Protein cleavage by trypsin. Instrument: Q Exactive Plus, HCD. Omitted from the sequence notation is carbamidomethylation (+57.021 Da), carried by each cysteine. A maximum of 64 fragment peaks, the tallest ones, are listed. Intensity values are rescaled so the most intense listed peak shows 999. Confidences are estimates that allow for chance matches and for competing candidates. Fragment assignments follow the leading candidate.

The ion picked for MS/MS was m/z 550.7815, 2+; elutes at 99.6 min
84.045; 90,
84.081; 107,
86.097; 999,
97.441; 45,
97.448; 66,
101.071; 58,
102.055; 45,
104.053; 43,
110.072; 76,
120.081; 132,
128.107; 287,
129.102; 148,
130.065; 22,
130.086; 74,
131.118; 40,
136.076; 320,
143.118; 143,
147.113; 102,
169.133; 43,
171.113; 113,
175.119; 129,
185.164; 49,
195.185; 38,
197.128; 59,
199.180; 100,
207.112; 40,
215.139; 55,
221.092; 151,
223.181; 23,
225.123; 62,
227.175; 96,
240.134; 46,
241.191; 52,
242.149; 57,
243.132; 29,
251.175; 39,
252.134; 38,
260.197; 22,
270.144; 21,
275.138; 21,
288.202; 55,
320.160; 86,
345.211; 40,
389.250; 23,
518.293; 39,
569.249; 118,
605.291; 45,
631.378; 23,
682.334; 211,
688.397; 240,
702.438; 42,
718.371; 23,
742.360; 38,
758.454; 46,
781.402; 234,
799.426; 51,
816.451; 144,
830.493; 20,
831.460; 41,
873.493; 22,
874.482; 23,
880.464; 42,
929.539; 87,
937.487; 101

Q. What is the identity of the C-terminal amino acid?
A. Arginine [R].

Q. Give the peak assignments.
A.
m/z 175.119: y1
m/z 569.249: y4
m/z 682.334: y5
m/z 781.402: y6
m/z 880.464: y7
m/z 937.487: y8
m/z 221.092: b2
m/z 320.160: b3
m/z 86.097: Imm-L/I
m/z 120.081: Imm-F
m/z 136.076: Imm-Y

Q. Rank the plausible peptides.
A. YGVVICSFR (firm)

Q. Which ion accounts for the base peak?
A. m/z 86.097 represents Imm-L/I, namely the immonium ion of leucine or isoleucine.

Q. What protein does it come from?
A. Dedicator of cytokinesis protein 3 (Dock3, Q8CIQ7), residues 10 to 18.

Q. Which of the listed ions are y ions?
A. y1, y4, y5, y6, y7 and y8.

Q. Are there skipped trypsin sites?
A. None.